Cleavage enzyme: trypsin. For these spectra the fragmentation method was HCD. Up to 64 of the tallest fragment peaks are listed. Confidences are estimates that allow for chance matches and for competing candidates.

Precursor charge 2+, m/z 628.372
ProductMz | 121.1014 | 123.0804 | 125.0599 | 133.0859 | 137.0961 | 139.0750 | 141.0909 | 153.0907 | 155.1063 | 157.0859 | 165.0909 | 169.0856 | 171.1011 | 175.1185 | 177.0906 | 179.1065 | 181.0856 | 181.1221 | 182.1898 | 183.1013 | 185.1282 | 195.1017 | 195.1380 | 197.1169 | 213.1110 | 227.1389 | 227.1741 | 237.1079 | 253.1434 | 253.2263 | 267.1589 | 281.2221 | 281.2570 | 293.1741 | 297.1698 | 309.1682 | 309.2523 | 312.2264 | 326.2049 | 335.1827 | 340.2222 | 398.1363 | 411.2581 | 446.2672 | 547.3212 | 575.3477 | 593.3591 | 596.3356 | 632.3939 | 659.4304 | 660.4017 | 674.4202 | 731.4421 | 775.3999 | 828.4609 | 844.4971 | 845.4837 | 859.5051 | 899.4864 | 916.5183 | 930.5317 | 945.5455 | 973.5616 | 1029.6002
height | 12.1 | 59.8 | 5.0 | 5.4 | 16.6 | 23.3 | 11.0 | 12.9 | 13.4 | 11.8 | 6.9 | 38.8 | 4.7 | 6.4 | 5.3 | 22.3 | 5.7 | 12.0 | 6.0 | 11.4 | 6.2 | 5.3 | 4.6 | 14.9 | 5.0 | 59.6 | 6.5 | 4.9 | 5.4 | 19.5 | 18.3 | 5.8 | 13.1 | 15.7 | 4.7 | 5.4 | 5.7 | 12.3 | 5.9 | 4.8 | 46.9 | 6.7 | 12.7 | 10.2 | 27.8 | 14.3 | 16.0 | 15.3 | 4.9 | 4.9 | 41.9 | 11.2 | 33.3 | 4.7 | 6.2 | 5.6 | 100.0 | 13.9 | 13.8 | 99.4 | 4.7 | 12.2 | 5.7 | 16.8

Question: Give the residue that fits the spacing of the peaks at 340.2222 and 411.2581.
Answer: Difference 71.0359, in line with alanine (A) (residue mass 71.0371).

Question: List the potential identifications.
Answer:
1. (ac)-ALLANALTSALR 99%

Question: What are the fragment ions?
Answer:
y1 175.1185
y4 446.2672
y5 547.3212
y6 660.4017
y7 731.4421
y8 845.4837
y9 916.5183
y10 1029.6002
b2 227.1389
b3 340.2222
b4 411.2581
b6 596.3356
y8-NH3 828.4609
y9-NH3 899.4864
a3 312.2264
LA internal 185.1282
LL internal 227.1741

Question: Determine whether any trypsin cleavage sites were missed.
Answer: Zero missed sites.